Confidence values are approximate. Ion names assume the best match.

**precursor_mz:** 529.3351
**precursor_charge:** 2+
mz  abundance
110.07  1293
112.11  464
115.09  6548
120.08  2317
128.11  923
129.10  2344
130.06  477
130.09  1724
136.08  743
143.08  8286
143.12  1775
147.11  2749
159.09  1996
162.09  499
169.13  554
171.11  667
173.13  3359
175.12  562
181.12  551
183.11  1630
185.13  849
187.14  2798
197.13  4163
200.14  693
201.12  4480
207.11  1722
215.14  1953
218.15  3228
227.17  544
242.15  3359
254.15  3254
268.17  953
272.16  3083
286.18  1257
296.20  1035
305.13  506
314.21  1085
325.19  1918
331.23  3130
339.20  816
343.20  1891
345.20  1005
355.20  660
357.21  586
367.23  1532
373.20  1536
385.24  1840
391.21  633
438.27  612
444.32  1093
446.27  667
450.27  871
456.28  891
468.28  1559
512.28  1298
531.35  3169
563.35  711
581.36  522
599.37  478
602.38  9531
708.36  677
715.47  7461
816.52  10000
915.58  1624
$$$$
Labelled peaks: 147.11 [y1 +K]; 218.15 [y2 +A]; 331.23 [y3 +L]; 444.32 [y4 +L]; 531.35 [y5 +S]; 602.38 [y6 +A]; 715.47 [y7 +L]; 816.52 [y8 +T]; 915.58 [y9 +V]; 143.08 [b2 +AA]; 242.15 [b3 +V]; 343.20 [b4 +T]; 456.28 [b5 +L]; 129.10 [y1-H2O]; 130.09 [y1-NH3]; 200.14 [y2-H2O]; 201.12 [y2-NH3]; 314.21 [y3-NH3]; 325.19 [b4-H2O]; 438.27 [b5-H2O]; 115.09 [a2]; 143.12 [int. AV-CO]; 171.11 [int. AV]; 185.13 [int. LA]; 187.14 [int. TL-CO]; 197.13 [int. TL-H2O]; 215.14 [int. TL]; 227.17 [int. LL]; 254.15 [int. AVT-H2O]; 268.17 [int. TLA-H2O]; 272.16 [int. AVT]; 286.18 [int. TLA]; 385.24 [int. AVTL]
Putative peptide: AAVTLASLLAK (prob. 99%)
Calculated monoisotopic mass: 1056.6543 Da
Mass error: +1.3 ppm
Bonds covered: 9 of 10
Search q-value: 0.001
Precursor neutral mass: 1056.656 Da
Order not shown by the fragments: none

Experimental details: Enzyme used for proteolysis: trypsin. Instrument used: Q Exactive. Note that fragments of known charge are reported as if singly charged.